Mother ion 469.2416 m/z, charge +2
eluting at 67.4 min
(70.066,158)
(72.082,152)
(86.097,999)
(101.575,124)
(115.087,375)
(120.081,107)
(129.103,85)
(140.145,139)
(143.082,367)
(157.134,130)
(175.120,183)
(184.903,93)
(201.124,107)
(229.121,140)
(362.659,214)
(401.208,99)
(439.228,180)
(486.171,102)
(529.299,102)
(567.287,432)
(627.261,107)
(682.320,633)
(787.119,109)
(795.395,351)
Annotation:
86.097,Imm-L/I
682.320,y5
567.287,y4
115.087,a2
143.082,b2
795.395,y6
175.120,y1
439.228,y3
229.121,internal-LD
201.124,internal-LD-CO
Peptide matches:
1. AALDQYTR (confidence 0.50)
2. AAIDQYTR (confidence 0.50)
The sequence fits with Ile and with Leu.
Measured neutral mass: 936.469 Da

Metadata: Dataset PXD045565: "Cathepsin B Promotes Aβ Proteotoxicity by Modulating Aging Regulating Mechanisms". Organism: Caenorhabditis elegans. Recorded for this sample: material: whole worm protein extract; extract: anti-Cy5 immunoprecipitation of probe-labelled proteins, gel band 20-70 kDa. The proteins had been digested by trypsin. Fragment spectra were generated by HCD and measured on Q Exactive.